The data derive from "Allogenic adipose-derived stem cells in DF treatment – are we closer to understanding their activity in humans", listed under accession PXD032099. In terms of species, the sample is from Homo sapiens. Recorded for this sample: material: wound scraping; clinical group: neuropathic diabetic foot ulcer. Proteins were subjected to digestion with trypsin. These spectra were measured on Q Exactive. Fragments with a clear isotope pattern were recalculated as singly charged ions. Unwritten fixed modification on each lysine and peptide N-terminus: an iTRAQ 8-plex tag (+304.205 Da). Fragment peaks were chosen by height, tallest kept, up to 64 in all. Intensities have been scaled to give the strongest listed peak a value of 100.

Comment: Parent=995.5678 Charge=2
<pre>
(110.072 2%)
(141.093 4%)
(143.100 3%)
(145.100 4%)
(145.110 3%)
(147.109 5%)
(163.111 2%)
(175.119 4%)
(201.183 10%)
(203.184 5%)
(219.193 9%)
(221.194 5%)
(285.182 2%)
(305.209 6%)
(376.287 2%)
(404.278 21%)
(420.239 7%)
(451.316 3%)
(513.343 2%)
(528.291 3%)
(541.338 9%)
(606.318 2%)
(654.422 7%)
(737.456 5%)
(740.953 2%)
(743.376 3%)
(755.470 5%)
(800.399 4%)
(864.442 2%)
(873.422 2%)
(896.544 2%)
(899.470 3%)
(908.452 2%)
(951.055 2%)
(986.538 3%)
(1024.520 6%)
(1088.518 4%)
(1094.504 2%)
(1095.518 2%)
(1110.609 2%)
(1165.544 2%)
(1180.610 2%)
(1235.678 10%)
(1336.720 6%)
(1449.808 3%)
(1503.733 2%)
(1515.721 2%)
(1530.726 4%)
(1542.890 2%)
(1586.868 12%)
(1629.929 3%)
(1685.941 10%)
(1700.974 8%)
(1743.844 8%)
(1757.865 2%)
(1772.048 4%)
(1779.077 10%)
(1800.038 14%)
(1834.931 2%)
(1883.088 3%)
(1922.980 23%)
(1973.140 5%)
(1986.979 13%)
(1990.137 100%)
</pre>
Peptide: VHLTPEEKSAVTA
How sure: secure, 99%
Could also be: n/a
Chemical formula: C74[13C]14H148N22[15N]2O27 | Theoretical neutral mass: 1989.1356 Da | Mass error: -7.3 ppm | Intensity explained: 54% | Bond coverage: 10 of 12 | From protein: Hemoglobin subunit beta (HBB, P68871) | Position in protein: 2-14 | Protein's organism: Homo sapiens | Measured neutral mass: 1989.121 Da | Termini: one end was not made by the enzyme | Order not shown by the fragments: P5-E7
Identified fragments:
110.072  imm. H
305.209  intact tag
376.287  a1
404.278  b1
513.343  a2
541.338  b2
654.422  b3
737.456  b4-H2O
755.470  b4
951.055  b12(2+)
1110.609  b7
1235.678  y9
1336.720  y10
1449.808  y11
1542.890  b8
1586.868  y12
1629.929  b9
1700.974  b10
1772.048  a11
1800.038  b11
1883.088  b12-H2O
1990.137  parent